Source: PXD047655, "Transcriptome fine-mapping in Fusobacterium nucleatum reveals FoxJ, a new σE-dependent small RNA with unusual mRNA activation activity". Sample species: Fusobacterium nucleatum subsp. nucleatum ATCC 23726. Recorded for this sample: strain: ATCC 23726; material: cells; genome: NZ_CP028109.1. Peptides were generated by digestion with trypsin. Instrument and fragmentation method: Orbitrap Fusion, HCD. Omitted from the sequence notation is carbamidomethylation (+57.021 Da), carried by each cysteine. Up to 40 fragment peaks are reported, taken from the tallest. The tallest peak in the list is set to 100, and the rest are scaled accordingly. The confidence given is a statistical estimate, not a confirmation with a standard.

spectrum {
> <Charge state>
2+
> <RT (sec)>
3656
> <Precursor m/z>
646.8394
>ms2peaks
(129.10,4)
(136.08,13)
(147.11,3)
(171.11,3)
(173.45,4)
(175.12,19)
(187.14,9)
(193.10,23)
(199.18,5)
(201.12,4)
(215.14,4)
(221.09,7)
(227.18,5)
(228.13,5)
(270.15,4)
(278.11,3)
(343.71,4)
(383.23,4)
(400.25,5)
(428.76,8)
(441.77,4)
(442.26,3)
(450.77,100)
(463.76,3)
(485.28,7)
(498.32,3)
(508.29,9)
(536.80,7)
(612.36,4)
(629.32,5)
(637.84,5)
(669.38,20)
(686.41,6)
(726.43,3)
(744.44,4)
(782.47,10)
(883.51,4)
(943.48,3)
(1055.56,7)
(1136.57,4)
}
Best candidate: GYGN[Deamidated]TLGNALRR (firm)
Mods: deamidation on N4
Formula: C54H89N19O18
Calculated mass: 1291.6633 Da
Precursor mass error: +0.7 ppm
Share of listed intensity explained: 78%
Cleavages seen: 6 of 11
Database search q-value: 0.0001
Protein: DNA-directed RNA polymerase subunit alpha (rpoA, Q8RE44)
Location: 33-44
Precursor neutral mass: 1291.664 Da
What each peak is:
450.77,y8++
193.10,a2+
669.38,y6-NH3+
175.12,y1+
136.08,imm. Y
782.47,y7-NH3+
187.14,internal TL-CO
508.29,y9++
1055.56,y10-NH3+
536.80,y10++
221.09,b2+
686.41,y6+
637.84,prec-H2O++
400.25,y7++
883.51,y8-NH3+
215.14,internal TL
441.77,y8-H2O++
343.71,y6++
612.36,y5-NH3+
442.26,y8-NH3++
278.11,b3+
498.32,y4-NH3+
171.11,internal LG